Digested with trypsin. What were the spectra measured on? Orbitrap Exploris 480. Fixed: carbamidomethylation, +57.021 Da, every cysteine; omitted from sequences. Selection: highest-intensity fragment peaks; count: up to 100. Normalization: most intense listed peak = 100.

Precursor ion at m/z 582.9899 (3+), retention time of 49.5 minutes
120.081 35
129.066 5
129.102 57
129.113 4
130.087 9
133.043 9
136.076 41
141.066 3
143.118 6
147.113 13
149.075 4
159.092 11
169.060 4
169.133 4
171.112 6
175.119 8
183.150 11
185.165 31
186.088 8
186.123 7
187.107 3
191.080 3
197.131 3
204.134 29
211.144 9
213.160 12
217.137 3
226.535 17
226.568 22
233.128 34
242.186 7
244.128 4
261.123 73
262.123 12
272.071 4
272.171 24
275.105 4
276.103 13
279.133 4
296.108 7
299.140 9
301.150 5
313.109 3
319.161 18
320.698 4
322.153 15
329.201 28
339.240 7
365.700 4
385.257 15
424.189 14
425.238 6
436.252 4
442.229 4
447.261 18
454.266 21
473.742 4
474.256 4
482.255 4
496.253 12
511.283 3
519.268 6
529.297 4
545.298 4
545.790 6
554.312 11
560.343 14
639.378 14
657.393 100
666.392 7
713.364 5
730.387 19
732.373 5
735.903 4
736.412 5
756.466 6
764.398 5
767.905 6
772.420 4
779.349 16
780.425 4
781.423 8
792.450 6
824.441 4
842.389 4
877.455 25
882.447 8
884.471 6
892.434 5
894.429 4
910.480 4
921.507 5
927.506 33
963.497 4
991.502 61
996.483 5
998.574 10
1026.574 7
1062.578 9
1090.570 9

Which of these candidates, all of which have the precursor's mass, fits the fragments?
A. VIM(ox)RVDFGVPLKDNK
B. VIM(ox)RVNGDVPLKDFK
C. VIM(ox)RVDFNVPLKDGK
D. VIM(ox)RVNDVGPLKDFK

The answer is C, VIM(ox)RVDFNVPLKDGK. A count of matched b and y ions gives 7 for A, 4 for B, 19 for C and 4 for D.

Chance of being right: 99%
Annotated peaks: {"120.081": "imm(F)", "129.102": "y1-H2O", "129.113": "imm(R)", "130.087": "y1-NH3", "147.113": "y1", "183.150": "internal PL-CO", "185.165": "a2", "186.123": "y2-H2O", "187.107": "y2-NH3", "204.134": "y2", "211.144": "internal PL", "213.160": "b2", "242.186": "internal LK", "244.128": "internal KD", "301.150": "y3-H2O", "319.161": "y3", "329.201": "y6^2", "339.240": "internal PLK", "365.700": "b6^2", "447.261": "y4", "454.266": "internal PLKD", "496.253": "b8^2", "545.790": "b9^2", "560.343": "y5", "639.378": "y6-H2O", "657.393": "y6", "666.392": "b6-CH4SO", "713.364": "b6-NH3", "730.387": "b6", "735.903": "y13-CH4SO^2", "756.466": "y7", "767.905": "y13^2", "772.420": "b13^2", "792.450": "y14-CH4SO^2", "824.441": "y14^2", "877.455": "b7", "927.506": "b8-CH4SO", "991.502": "b8", "1026.574": "b9-CH4SO", "1062.578": "a9", "1090.570": "b9"}